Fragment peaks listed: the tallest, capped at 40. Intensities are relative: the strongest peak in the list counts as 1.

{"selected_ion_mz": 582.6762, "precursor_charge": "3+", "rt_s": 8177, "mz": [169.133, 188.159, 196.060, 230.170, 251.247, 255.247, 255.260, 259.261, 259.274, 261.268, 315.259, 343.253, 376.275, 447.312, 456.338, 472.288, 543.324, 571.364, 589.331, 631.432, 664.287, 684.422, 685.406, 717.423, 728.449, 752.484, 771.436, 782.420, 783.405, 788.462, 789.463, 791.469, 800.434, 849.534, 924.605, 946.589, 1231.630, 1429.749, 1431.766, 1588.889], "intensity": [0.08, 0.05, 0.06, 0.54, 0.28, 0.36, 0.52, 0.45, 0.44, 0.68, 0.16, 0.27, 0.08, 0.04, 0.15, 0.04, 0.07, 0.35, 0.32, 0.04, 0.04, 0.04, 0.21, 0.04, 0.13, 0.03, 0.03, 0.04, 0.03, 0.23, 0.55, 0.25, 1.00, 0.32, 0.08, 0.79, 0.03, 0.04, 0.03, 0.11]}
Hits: none found
Precursor neutral mass: 1745.007 Da

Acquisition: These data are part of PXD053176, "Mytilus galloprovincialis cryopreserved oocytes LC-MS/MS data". This sample is of Mytilus galloprovincialis origin. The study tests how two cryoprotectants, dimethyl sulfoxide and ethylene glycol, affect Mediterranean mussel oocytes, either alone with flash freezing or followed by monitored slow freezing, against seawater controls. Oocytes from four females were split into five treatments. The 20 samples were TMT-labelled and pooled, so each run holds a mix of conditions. Sample details: material: oocytes; multiplexed conditions: seawater control, DMSO 1.5 M, ethylene glycol 1.5 M, each cryoprotectant with flash freezing or monitored slow freezing; fraction: 5. Protein digestion was performed with trypsin. Measured on LTQ Orbitrap Elite.